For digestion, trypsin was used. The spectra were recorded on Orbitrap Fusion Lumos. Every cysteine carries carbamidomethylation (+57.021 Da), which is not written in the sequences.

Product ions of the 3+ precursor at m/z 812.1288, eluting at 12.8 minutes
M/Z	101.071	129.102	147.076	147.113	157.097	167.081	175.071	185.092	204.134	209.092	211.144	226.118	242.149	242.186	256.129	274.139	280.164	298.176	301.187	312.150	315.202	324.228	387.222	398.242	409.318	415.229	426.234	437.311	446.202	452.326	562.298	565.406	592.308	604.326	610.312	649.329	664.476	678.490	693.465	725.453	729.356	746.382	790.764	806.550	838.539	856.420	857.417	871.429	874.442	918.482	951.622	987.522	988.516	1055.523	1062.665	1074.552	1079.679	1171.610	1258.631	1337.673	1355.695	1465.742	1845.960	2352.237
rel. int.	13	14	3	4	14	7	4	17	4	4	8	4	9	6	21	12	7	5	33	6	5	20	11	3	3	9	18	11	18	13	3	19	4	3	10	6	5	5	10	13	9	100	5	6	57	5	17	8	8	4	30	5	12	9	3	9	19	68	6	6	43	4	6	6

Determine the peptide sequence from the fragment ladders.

The precursor at m/z 812.1288, charge 3+, has a neutral mass of 2433.365 Da.

The y series goes from the C-terminus, and its starting value is water plus a proton (19.018):
y1 147.113: +128.095 = K
y2 204.134: +57.021 = G
y3 301.187: +97.053 = P
y4 415.229: +114.042 = N
y5 562.298: +147.069 = F
y6 649.329: +87.031 = S
y7 746.382: +97.053 = P
y8 874.442: +128.060 = Q
y9 987.522: +113.080 = L/I
y10 1074.552: +87.030 = S
y11 1171.610: +97.058 = P
y12 1258.631: +87.021 = S
y13 1355.695: +97.064 = P
Difference between MH+ and the last y ion: 1078.68 = a gap, left open

b series read N-terminus first; origin at a proton (1.007):
b2 175.071: +174.064 = maybe S + S
b3 274.139: +99.068 = V
b4 387.222: +113.083 = L/I
b? 725.453: +338.231 = a gap, left open
b? 838.539: +113.086 = L/I
b? 951.622: +113.083 = L/I
b? 1079.679: +128.057 = Q

Together the steps give [174.064]VL[338.231]LLQPSPSLQPSFNPGK, with each open stretch written as its mass. L is written for L/I.

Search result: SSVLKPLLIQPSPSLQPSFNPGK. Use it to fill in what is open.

174.064 Da is SS, whose residues add up to 174.064.
338.231 Da is KPL, whose residues add up to 338.232.
Its calculated mass is 2433.363 Da, and the precursor gives 2433.365.

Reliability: confident
Ions assigned: 101.071 is imm(Q); 129.102 is y1-H2O; 147.076 is a2; 147.113 is y1; 157.097 is int(PS-CO); 167.081 is int(PS-H2O); 175.071 is b2; 185.092 is int(PS); 204.134 is y2; 211.144 is int(PL); 226.118 is int(QP); 242.149 is int(IQ); 242.186 is int(LK); 256.129 is b3-H2O; 274.139 is b3; 298.176 is b6-NH3++; 301.187 is y3; 324.228 is int(PLL); 387.222 is b4; 415.229 is y4; 426.234 is int(IQPS); 437.311 is int(PLLI); 446.202 is int(PSFN); 452.326 is int(LKPL); 562.298 is y5; 649.329 is y6; 725.453 is b7; 729.356 is y7-NH3; 746.382 is y7; 838.539 is b8; 857.417 is y8-NH3; 874.442 is y8; 951.622 is b9; 987.522 is y9; 1074.552 is y10; 1079.679 is b10; 1171.610 is y11; 1258.631 is y12; 1337.673 is y13-H2O; 1355.695 is y13; 1465.742 is y14-H2O